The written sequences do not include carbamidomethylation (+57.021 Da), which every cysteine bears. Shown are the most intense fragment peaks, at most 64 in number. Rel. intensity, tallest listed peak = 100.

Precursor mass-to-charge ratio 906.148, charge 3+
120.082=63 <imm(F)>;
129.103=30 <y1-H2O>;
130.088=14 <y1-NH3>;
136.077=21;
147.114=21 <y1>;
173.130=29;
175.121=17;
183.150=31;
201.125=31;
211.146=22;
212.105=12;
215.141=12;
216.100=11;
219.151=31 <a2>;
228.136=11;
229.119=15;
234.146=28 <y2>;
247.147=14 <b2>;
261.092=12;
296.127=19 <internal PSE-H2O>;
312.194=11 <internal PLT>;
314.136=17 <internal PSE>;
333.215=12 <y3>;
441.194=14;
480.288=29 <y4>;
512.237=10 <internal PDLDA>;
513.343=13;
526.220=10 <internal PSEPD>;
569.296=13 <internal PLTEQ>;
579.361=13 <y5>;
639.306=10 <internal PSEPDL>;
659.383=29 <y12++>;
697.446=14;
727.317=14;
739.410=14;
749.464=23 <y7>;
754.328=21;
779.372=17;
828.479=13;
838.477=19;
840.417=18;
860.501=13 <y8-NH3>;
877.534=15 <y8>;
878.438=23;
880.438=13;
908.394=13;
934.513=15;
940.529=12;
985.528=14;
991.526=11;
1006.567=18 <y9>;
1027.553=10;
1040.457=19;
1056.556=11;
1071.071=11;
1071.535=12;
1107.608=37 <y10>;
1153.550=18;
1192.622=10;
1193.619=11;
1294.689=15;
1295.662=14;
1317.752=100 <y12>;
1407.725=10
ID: VFPSEPDLDATNIPLTEQGLVFVSK
Est. probability: 90%
Alternative assignments: n/a
Mods: none
Monoisotopic mass: 2715.4007 Da
Share of listed intensity explained: 48%
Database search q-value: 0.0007
Neutral mass: 2715.422 Da
Residues the ladder does not order: V1-F2, P3-I13, P14-L15, G19-L20

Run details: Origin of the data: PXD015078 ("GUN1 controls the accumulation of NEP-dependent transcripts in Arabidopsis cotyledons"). Sample organism: Arabidopsis thaliana. Conditions of this sample: strain: Col-0; genotype: wild type; material: seedlings (cotyledons); treatment: lincomycin; time: 6 days after sowing; extract: soluble protein fraction. Proteins were proteolysed with trypsin. Mass spectrometer: Q Exactive.